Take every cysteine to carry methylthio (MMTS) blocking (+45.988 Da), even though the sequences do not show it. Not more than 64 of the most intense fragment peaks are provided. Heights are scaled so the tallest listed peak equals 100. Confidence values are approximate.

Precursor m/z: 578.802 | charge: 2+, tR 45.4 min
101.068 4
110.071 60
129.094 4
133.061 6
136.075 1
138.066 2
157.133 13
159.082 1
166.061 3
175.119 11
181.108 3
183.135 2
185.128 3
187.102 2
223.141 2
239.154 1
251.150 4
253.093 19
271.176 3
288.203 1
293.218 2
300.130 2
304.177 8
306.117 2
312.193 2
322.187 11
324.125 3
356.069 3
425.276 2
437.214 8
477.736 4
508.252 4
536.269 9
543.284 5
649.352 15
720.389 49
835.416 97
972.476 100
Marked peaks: 175.119 [y1 +R]; 288.203 [y2 +I]; 536.269 [y4 +CV]; 649.352 [y5 +L]; 720.389 [y6 +A]; 835.416 [y7 +D]; 972.476 [y8 +H]; 543.284 [y9 2+ +L]; 185.128 [b2 +AL]; 322.187 [b3 +H]; 437.214 [b4 +D]; 508.252 [b5 +A]; 271.176 [y2-NH3]; 477.736 [y8-H2O 2+]; 304.177 [b3-H2O]; 157.133 [a2]; 251.150 [internal LH]; 253.093 [internal HD]; 110.071 [immonium H]
First choice: ALHDALCVIR
Probability correct: 99%
PTMs: only the fixed ones
Calculated monoisotopic mass: 1155.5893 Da
Matched intensity: 90%
Precursor neutral mass: 1155.589 Da
Stretches of unproven order: C7-V8

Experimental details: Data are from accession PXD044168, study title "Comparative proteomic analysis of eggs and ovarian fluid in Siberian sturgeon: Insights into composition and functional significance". The sample was obtained from Acipenser baerii. Enzymatic digestion was performed using trypsin. Instrument | Orbitrap Exploris 480.